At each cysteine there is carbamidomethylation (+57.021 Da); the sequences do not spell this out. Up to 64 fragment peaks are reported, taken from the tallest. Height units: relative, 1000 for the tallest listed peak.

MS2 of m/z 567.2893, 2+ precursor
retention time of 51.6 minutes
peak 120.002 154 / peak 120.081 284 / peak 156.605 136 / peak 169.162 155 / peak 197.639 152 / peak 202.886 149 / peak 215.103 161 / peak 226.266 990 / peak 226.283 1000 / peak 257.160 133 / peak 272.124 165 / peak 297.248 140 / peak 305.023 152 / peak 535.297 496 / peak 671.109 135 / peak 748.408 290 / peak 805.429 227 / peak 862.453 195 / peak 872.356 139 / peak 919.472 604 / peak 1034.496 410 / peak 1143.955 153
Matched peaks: {"y5": 535.297, "y8 +GGV": 748.408, "y9 +G": 805.429, "y10 +G": 862.453, "y11 +G": 919.472, "y12 +D": 1034.496, "b2 +VD": 215.103, "b3 +G": 272.124, "y2-NH3": 257.160, "immonium F": 120.081}
Likeliest peptide: VDGGGGGVGGFVR (prob. 0.99)
Modified residues: none | Chemical formula: C48H76N16O16 | Matched intensity: 46% | Protein: VWFA domain-containing protein (CHLRE_12g500550v5, A0A2K3D393) | Protein's organism: Chlamydomonas reinhardtii | Measured neutral mass: 1132.564 Da | Stretches of unproven order: G6-V8, G9-R13

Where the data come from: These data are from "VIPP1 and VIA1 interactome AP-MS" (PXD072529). Organisms in this study: Synechocystis sp. PCC 6803 and Chlamydomonas reinhardtii. Recorded for this sample: extract: co-immunoprecipitation eluate, in-gel trypsin digest. Digested with trypsin. Peptides were fragmented with HCD.